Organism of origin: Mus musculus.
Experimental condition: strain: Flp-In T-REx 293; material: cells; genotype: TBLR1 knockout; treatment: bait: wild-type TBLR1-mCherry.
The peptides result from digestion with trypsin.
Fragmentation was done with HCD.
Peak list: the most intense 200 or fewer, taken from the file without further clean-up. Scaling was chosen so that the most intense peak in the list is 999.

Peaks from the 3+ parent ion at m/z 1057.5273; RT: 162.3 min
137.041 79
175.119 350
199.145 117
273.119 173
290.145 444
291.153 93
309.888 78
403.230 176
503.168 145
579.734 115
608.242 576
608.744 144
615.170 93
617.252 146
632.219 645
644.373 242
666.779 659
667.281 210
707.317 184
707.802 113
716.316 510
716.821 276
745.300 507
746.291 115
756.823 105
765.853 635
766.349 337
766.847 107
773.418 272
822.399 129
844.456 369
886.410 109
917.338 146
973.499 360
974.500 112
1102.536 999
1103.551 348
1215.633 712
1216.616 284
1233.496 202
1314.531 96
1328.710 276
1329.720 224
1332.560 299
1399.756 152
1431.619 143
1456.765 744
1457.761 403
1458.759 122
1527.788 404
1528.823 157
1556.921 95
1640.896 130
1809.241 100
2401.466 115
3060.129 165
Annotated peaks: 175.119: y1 +R, 290.145: y2 +D, 403.230: y3 +L, 644.373: y5 +QL, 773.418: y6 +E, 844.456: y7 +A, 973.499: y8 +E, 1102.536: y9 +E, 1215.633: y10 +L, 1328.710: y11 +L, 1399.756: y12 +A, 1456.765: y13 +G, 1527.788: y14 +A, 1640.896: y15 +L, 273.119: b2 +[+57.0215]-SQ, 503.168: b4 +DD, 632.219: b5 +E, 745.300: b6 +I, 917.338: b8 +GD, 1233.496: b12, 1332.560: b13 +V, 1431.619: b14 +V, 1314.531: b13-H2O, 199.145: int. VV, 974.500: y8 isotope, 1329.720: y11 isotope, 1457.761: y13 isotope, 1458.759: y13 2nd isotope
Top hit: [+57.0215]-SQDDEIGDGTTGVVVLAGALLEEAEQLLDR [15%] / SQDD[+57.0215]EIGDGTTGVVVLAGALLEEAEQLLDR [5%] / SQD[+57.0215]DEIGDGTTGVVVLAGALLEEAEQLLDR [5%]
These differ only in where the modification sits.
Precursor neutral mass: 3169.560 Da